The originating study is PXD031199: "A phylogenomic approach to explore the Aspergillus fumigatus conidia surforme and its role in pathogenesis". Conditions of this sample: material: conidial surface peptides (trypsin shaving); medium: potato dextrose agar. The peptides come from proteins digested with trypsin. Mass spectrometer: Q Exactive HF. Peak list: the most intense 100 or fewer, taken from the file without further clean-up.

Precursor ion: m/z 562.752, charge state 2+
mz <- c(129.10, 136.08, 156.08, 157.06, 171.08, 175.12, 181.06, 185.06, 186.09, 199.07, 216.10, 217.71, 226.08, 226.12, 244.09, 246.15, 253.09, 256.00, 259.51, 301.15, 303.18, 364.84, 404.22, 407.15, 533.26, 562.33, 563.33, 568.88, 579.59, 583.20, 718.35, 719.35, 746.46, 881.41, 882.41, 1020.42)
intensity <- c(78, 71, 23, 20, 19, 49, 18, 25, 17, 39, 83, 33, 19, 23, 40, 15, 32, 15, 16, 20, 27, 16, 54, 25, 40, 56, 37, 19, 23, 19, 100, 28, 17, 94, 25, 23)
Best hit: NEYGQETGAR - very high, 99%
Modified residues: none
Molecular formula: C45H69N15O19
Monoisotopic mass: 1123.4894 Da
Intensity explained: 53%
Measured neutral mass: 1123.489 Da
Stretches of unproven order: N1-E2, G4-Q5, G8-A9
Peak identities: 718.35 -> y7; 881.41 -> y8; 216.10 -> a2; 136.08 -> immonium Y; 404.22 -> y4; 175.12 -> y1; 533.26 -> y5; 244.09 -> b2; 719.35 -> y7 13C; 303.18 -> y3; 407.15 -> b3; 882.41 -> y8 13C; 226.08 -> b2-H2O; 186.09 -> int. GQ